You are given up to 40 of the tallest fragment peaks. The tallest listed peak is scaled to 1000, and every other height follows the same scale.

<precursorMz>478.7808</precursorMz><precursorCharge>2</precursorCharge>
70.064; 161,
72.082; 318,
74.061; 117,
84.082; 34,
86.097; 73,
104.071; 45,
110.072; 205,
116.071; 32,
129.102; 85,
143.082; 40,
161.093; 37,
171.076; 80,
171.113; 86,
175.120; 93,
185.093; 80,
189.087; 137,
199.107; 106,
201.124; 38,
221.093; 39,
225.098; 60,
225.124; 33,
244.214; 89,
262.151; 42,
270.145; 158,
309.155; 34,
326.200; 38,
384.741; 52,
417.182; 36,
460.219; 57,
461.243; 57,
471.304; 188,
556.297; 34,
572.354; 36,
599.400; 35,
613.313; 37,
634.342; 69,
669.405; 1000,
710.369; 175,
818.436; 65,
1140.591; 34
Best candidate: STVPTPAKR
Confidence: 99%
Mods: none; Chemical formula: C41H73N13O13; Precursor error: +2.1 ppm; Intensity explained: 65%; Bonds covered: 5 of 8; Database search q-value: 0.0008; Protein match: Neuroepithelial cell-transforming gene 1 protein (NET1, Q7Z628)
Fragment matches:
m/z 70.06: imm(P)
m/z 72.08: imm(V)
m/z 74.06: imm(T)
m/z 84.08: imm(K-NH3)
m/z 161.09: a2
m/z 171.08: b2-H2O
m/z 171.11: int PT-CO
m/z 175.12: y1
m/z 189.09: b2
m/z 199.11: int PT
m/z 201.12: int TV
m/z 270.15: b3-H2O
m/z 326.20: y6-H2O^2
m/z 384.74: y7^2
m/z 471.30: y4
m/z 572.35: y5
m/z 669.41: y6

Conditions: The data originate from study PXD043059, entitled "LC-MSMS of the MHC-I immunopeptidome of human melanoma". Source species: Homo sapiens. Recorded for this sample: extract: MHC class I immunoprecipitated peptides. No protease step here; the peptides were measured undigested. Acquisition instrument: orbitrap.